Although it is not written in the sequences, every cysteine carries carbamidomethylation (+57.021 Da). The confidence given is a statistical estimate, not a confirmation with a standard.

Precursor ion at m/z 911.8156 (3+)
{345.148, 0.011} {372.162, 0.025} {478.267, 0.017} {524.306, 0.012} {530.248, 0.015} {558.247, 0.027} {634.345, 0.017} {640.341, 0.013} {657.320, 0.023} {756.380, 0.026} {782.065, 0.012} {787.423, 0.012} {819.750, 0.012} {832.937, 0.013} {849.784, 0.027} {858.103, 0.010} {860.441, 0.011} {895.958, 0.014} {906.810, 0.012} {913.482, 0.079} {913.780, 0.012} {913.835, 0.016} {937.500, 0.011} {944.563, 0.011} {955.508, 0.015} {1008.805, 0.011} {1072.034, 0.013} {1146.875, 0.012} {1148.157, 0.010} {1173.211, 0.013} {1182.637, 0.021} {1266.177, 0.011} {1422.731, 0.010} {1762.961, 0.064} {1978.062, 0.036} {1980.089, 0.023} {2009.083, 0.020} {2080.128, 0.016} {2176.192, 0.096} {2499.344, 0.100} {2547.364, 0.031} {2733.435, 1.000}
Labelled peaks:
372.162: b3
558.247: b4
657.320: b5
756.380: b6
937.500: y16-NH3++
944.563: y8
1762.961: y15
1978.062: y17
2176.192: y19
2499.344: y21
2733.435: prec
Candidates, best first: {"YAHWVVSQPPDMHLKPLMTELLK": "90%"}
PTMs: none; Share of listed intensity explained: 73%; Bonds covered: 7 of 22; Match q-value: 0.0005; Organism: Homo sapiens

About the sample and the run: Sample origin: Homo sapiens. The proteins underwent trypsin digestion. The measurements were made on timsTOF Pro. Peaks come from MaxQuant's processed lists, in which most multiply charged fragments are given as 1+.